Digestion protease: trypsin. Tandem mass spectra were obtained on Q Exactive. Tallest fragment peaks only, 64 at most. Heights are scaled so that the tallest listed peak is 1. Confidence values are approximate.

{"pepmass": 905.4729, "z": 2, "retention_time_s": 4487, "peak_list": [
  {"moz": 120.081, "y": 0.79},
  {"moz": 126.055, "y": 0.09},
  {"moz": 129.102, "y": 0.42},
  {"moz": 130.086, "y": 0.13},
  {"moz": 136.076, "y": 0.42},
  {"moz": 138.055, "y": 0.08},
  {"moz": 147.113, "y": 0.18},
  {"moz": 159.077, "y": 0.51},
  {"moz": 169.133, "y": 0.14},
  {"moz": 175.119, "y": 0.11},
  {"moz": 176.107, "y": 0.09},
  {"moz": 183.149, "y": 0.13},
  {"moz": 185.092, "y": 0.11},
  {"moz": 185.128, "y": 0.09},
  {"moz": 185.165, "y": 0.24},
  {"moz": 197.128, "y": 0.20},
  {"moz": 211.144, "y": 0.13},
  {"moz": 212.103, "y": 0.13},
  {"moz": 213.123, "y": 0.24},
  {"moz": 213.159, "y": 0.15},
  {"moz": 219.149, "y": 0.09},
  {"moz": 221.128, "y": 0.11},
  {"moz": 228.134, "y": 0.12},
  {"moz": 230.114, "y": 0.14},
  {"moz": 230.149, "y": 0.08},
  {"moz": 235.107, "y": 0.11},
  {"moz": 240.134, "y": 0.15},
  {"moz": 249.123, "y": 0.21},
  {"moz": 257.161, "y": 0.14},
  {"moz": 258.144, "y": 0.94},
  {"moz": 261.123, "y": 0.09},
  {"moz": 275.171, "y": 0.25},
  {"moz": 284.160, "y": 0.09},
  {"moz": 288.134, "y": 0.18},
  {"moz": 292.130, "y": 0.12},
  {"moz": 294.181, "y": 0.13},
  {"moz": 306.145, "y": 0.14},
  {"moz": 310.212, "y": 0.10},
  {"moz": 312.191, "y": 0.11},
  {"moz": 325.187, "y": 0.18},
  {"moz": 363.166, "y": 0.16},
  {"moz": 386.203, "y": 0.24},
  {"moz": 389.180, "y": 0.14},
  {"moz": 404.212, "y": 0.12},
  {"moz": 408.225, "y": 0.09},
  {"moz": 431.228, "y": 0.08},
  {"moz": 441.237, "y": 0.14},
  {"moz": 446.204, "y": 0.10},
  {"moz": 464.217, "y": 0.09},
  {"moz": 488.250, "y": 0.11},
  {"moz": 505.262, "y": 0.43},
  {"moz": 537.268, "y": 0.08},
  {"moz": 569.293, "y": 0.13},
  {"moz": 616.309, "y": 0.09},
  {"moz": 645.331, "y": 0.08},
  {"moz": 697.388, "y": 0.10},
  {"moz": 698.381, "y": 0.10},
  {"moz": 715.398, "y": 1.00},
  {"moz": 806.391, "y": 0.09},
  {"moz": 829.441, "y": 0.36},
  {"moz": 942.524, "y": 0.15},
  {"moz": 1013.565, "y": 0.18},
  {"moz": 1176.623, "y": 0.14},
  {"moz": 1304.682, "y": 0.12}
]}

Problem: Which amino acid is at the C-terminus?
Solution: Lysine, K.

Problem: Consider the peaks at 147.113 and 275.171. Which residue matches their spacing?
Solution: The two peaks differ by 128.058; this matches glutamine (Q), residue mass 128.059.

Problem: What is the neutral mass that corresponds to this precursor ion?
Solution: (m/z − 1.00728) × 2 = 1808.931 Da.

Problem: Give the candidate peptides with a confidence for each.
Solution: {"TGVFTGAYAINPLTEQK": "99%"}

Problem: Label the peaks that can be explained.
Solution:
imm(F) 120.081
y1-H2O 129.102
y1-NH3 130.086
imm(Y) 136.076
y1 147.113
b2 159.077
internal-PL-CO 183.149
internal-AI 185.128
internal-PL 211.144
internal-NP 212.103
internal-FT-CO 221.128
internal-IN 228.134
internal-TGA 230.114
a3 230.149
internal-AY 235.107
b3-H2O 240.134
internal-FT 249.123
y2-H2O 257.161
b3 258.144
y2 275.171
internal-FTG-H2O 288.134
internal-GAY 292.130
internal-PLT-H2O 294.181
internal-FTG 306.145
internal-PLT 312.191
internal-INP 325.187
internal-GAYA 363.166
y3-H2O 386.203
y3 404.212
internal-PLTE 441.237
b5-H2O 488.250
y4 505.262
internal-PLTEQ 569.293
b7-H2O 616.309
y6-H2O 697.388
y6 715.398
y7 829.441
y8 942.524
y9 1013.565
y10 1176.623
y12 1304.682

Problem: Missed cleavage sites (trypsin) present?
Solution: No, none.